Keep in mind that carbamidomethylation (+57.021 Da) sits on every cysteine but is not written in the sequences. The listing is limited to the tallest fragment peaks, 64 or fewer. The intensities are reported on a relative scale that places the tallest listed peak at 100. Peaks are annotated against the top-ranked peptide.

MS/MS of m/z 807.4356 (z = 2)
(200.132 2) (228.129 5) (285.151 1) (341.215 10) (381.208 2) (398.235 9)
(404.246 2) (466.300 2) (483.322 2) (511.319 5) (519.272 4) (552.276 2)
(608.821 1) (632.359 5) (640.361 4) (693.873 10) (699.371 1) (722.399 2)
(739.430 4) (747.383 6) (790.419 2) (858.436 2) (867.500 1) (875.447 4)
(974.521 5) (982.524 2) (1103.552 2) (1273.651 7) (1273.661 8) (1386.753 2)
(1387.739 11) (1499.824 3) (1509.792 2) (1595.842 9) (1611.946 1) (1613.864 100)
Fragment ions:
404.246  y3 +EKK
519.272  y4 +D
632.359  y5 +L
747.383  y6 +D
875.447  y7 +Q
974.521  y8 +V
1103.552  y9 +E
552.276  y9^2
608.821  y10^2 +L
1273.661  y11 +G
1386.753  y12 +L
693.873  y12^2
1499.824  y13 +L
228.129  b2 +NL
341.215  b3 +L
398.235  b4 +G
511.319  b5 +L
640.361  b6 +E
739.430  b7 +V
867.500  b8 +Q
982.524  b9 +D
381.208  b4-NH3
722.399  b7-NH3
1613.864  precursor
Call: NLLGLEVQDLDEKK
P(correct): 0.99
Next best: none in contention
Mods: none; Elemental formula: C70H120N18O25; Theoretical neutral mass: 1612.8672 Da; Error: -6.5 ppm; Matched intensity: 83%; Order taken from the database: E12-K14

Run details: Digestion enzyme: trypsin.